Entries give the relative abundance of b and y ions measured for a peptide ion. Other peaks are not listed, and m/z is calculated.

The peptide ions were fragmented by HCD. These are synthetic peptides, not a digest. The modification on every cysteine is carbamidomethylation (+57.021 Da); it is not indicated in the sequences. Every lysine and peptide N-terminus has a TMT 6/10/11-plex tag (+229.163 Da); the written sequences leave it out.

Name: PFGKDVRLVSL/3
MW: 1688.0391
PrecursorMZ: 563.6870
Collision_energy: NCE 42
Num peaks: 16
132.102 8 y1
219.134 13 y2
444.789 10 b4++
474.291 7 b2
502.302 100 b5++
531.313 3 b3
551.837 15 b6++
579.874 2 y8++
587.388 4 y5
608.385 6 y9++
629.887 1 b7++
681.919 5 y10++
686.456 57 y6
801.483 3 y7
1215.762 1 y9
1362.831 2 y10

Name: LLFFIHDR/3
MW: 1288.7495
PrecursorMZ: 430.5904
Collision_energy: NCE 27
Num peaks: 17
175.119 18 y1
214.106 33 y3++
270.648 20 y4++
290.146 14 y2
343.254 12 b1
344.182 11 y5++
417.716 4 y6++
427.205 100 y3
456.338 47 b2
500.813 1 b6++
540.289 43 y4
558.326 2 b7++
603.407 69 b3
687.357 16 y5
750.475 43 b4
834.426 2 y6
863.559 6 b5

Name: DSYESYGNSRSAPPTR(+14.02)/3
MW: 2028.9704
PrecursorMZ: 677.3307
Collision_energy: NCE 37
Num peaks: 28
189.135 100 y1
242.648 9 y4++
345.197 36 b1
387.235 11 y3
432.229 18 b2
443.249 5 y8++
484.288 59 y4
500.270 3 y9++
528.781 5 y10++
555.325 22 y5
595.292 23 b3
610.313 6 y11++
642.357 42 y6
653.829 25 y12++
694.818 12 b10++
718.350 5 y13++
724.335 53 b4
738.334 13 b11++
773.852 39 b12++
799.882 5 y14++
811.367 36 b5
822.379 5 b13++
843.398 26 y15++
921.429 14 b15++
974.430 10 b6
1031.452 11 b7
1145.495 6 b8
1232.527 2 b9

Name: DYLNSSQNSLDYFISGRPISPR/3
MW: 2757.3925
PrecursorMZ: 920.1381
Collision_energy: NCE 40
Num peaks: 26
175.119 49 y1
272.172 28 y2
345.197 100 b1
359.204 19 y3
435.251 6 y8++
472.288 4 y4
491.793 6 y9++
508.260 78 b2
565.327 6 y10++
569.341 80 y5
621.345 69 b3
646.859 82 y11++
704.373 6 y12++
725.442 5 y6
735.387 79 b4
822.419 43 b5
869.495 13 y8
909.452 36 b6
968.997 6 y17++
982.579 6 y9
1037.510 19 b7
1129.648 7 y10
1151.553 15 b8
1207.609 12 y21++
1238.585 9 b9
1466.696 12 b11

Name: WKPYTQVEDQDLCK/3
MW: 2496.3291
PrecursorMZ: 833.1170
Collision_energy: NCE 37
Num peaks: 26
376.276 87 y1
387.257 35 b2++
416.250 26 b1
517.315 32 b4++
536.306 71 y2
567.839 39 b5++
631.869 100 b6++
649.390 61 y3
681.403 29 b7++
745.924 19 b8++
764.417 39 y4
773.507 32 b2
803.438 45 b9++
867.467 6 b10++
892.476 32 y5
924.980 26 b11++
981.522 3 b12++
1007.503 26 y6
1041.551 6 y13++
1061.538 6 b13++
1136.546 29 y7
1235.614 19 y8
1262.730 10 b6
1363.672 6 y9
1464.720 3 y10
1724.836 6 y12